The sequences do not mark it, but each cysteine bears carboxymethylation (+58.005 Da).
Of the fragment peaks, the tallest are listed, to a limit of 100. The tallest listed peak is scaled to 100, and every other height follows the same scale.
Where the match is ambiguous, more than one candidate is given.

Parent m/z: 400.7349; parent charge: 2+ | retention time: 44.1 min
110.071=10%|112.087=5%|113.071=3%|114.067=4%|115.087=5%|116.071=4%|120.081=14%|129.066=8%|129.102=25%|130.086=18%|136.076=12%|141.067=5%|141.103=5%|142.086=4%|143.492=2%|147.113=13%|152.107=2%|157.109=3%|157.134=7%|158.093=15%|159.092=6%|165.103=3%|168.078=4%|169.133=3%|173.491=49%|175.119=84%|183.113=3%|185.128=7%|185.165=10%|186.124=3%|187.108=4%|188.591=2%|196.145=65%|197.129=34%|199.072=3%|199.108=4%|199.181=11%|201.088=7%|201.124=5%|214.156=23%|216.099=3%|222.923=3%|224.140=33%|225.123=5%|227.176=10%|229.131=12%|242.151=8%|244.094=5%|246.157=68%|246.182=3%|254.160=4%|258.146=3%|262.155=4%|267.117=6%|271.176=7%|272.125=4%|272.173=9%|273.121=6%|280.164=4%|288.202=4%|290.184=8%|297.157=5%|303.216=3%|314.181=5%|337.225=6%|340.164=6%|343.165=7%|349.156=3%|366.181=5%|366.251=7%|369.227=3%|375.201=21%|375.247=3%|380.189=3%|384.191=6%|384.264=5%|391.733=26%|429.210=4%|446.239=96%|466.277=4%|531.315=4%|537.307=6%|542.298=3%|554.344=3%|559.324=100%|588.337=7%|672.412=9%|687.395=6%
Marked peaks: 175.119 y1 +R, 246.157 y2 +A, 375.201 y3 +E, 446.239 y4 +A, 559.324 y5 +I, 280.164 y5^2, 672.412 y6 +L, 242.151 b2 +QL, 157.109 y1-H2O, 158.093 y1-NH3, 229.131 y2-NH3, 429.210 y4-NH3, 542.298 y5-NH3, 224.140 b2-H2O, 225.123 b2-NH3, 337.225 b3-H2O, 537.307 b5-H2O, 214.156 a2, 391.733 p-H2O^2, 157.134 int. IA-CO, 185.128 int. IA, 199.181 int. LI-CO, 201.088 int. AE, 227.176 int. LI, 272.125 int. AEA, 112.087 immonium R-NH3
Assignment: QLIAEAR
Chance of being right: 0.99
Formula: C34H61N11O11 | Theoretical neutral mass: 799.4552 Da | Mass error: +0.1 ppm | Intensity explained: 54% | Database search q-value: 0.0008 | Measured neutral mass: 799.455 Da | Order not shown by the fragments: none

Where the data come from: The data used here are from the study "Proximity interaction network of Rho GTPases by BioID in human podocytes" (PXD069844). The sample was obtained from Homo sapiens. Sample conditions: material: immortalized podocytes, streptavidin pulldown; treatment: BioID bait Rac1; genotype: wild type. The proteins were cleaved with trypsin. The spectra were recorded on Orbitrap Fusion.